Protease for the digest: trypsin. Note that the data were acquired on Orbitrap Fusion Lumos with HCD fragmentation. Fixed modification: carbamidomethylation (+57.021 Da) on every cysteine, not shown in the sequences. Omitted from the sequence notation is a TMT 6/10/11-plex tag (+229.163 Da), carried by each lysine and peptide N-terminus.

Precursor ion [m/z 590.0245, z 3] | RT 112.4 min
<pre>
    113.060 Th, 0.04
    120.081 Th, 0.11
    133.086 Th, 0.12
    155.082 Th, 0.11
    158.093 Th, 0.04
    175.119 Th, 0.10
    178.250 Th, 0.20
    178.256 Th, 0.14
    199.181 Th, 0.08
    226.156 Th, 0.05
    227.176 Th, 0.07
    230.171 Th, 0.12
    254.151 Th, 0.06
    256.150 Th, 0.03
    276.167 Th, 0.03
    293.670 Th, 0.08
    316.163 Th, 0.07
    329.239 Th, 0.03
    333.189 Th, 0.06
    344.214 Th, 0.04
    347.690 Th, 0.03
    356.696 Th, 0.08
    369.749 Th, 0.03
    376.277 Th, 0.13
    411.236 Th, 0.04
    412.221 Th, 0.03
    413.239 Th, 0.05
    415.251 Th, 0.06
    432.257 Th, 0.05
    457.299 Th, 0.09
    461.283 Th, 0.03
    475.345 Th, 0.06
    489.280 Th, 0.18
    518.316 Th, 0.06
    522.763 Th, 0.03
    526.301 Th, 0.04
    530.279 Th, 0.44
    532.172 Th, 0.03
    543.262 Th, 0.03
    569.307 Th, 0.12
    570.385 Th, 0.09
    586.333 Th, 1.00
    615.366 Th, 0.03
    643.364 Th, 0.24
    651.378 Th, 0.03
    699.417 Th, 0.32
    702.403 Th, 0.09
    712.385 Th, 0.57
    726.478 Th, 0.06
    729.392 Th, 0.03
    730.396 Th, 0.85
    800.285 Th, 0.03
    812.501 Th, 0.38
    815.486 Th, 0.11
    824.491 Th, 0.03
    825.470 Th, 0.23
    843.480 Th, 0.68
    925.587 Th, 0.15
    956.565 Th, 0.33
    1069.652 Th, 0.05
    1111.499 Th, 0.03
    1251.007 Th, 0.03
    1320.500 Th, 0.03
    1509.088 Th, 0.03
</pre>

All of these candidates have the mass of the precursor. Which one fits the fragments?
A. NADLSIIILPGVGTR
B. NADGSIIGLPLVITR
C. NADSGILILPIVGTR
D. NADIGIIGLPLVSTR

A (NADLSIIILPGVGTR).

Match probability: 0.99
Fragment assignments:
* 175.119 = y1
* 276.167 = y2
* 333.189 = y3
* 432.257 = y4
* 489.280 = y5
* 586.333 = y6
* 293.670 = y6++
* 699.417 = y7
* 812.501 = y8
* 925.587 = y9
* 344.214 = b1
* 415.251 = b2
* 530.279 = b3
* 643.364 = b4
* 730.396 = b5
* 843.480 = b6
* 956.565 = b7
* 1069.652 = b8
* 158.093 = y1-NH3
* 316.163 = y3-NH3
* 569.307 = y6-NH3
* 712.385 = b5-H2O
* 825.470 = b6-H2O
* 615.366 = a4
* 702.403 = a5
* 815.486 = a6
* 155.082 = int. PG
* 199.181 = int. II-CO
* 227.176 = int. II
* 254.151 = int. PGV
* 412.221 = int. PGVGT
* 230.171 = tag ion